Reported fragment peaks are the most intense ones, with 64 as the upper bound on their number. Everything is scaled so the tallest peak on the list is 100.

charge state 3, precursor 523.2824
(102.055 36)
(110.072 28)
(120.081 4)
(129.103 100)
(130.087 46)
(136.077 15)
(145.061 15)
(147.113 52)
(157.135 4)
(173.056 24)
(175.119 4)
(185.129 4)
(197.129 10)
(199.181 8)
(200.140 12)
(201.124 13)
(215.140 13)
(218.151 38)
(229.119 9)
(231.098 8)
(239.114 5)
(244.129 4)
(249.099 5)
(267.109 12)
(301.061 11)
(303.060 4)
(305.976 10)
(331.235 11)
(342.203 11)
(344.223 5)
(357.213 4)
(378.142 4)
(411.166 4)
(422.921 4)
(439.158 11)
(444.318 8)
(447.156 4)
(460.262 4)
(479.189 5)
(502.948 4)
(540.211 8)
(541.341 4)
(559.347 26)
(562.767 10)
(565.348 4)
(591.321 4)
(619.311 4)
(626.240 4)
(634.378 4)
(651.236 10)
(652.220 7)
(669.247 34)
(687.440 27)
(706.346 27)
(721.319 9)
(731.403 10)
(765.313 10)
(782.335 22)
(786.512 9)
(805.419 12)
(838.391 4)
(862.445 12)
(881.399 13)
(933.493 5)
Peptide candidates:
- (+43.01)-EEHTELVKDLIAK (confidence 0.90)
Modified residues: carbamylation on the N-terminus | Calculated monoisotopic mass: 1566.8253 Da | Matched intensity: 76% | Backbone bonds with an ion: 12 of 12 | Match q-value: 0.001 | From protein: (R)-2-hydroxyisocaproyl-CoA dehydratase beta subunit (hadC, Q5U923) | Position in protein: 206-218 | Observed mass: 1566.825 Da
Peaks accounted for:
(102.055 36) <immonium E>
(110.072 28) <immonium H>
(120.081 4) <n/a>
(129.103 100) <y1-H2O>
(130.087 46) <y1-NH3>
(136.077 15) <n/a>
(145.061 15) <a1>
(147.113 52) <y1>
(157.135 4) <internal IA-CO>
(173.056 24) <b1>
(175.119 4) <n/a>
(185.129 4) <internal IA>
(197.129 10) <n/a>
(199.181 8) <n/a>
(200.140 12) <y2-H2O>
(201.124 13) <y2-NH3>
(215.140 13) <n/a>
(218.151 38) <y2>
(229.119 9) <internal DL>
(231.098 8) <internal TE>
(239.114 5) <internal HT>
(244.129 4) <internal KD>
(249.099 5) <internal EH-H2O>
(267.109 12) <internal EH>
(301.061 11) <n/a>
(303.060 4) <n/a>
(305.976 10) <n/a>
(331.235 11) <y3>
(342.203 11) <internal ELV>
(344.223 5) <y6(2+)>
(357.213 4) <internal KDL>
(378.142 4) <n/a>
(411.166 4) <a3>
(422.921 4) <y11(3+)>
(439.158 11) <b3>
(444.318 8) <y4>
(447.156 4) <n/a>
(460.262 4) <n/a>
(479.189 5) <n/a>
(502.948 4) <n/a>
(540.211 8) <b4>
(541.341 4) <y5-H2O>
(559.347 26) <y5>
(562.767 10) <b9(2+)>
(565.348 4) <y10(2+)>
(591.321 4) <n/a>
(619.311 4) <b10(2+)>
(626.240 4) <n/a>
(634.378 4) <n/a>
(651.236 10) <b5-H2O>
(652.220 7) <n/a>
(669.247 34) <b5>
(687.440 27) <y6>
(706.346 27) <n/a>
(721.319 9) <n/a>
(731.403 10) <n/a>
(765.313 10) <n/a>
(782.335 22) <b6>
(786.512 9) <y7>
(805.419 12) <n/a>
(838.391 4) <n/a>
(862.445 12) <n/a>
(881.399 13) <b7>
(933.493 5) <n/a>

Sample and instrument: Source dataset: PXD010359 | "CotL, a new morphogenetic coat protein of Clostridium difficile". Source organism: Clostridioides difficile 630. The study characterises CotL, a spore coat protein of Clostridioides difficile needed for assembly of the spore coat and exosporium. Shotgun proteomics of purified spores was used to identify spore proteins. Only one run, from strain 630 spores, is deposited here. Sample details: strain: 630; material: spores; extract: total spore proteins, urea 8 M. The protease here was trypsin. Acquired on Q Exactive HF with HCD.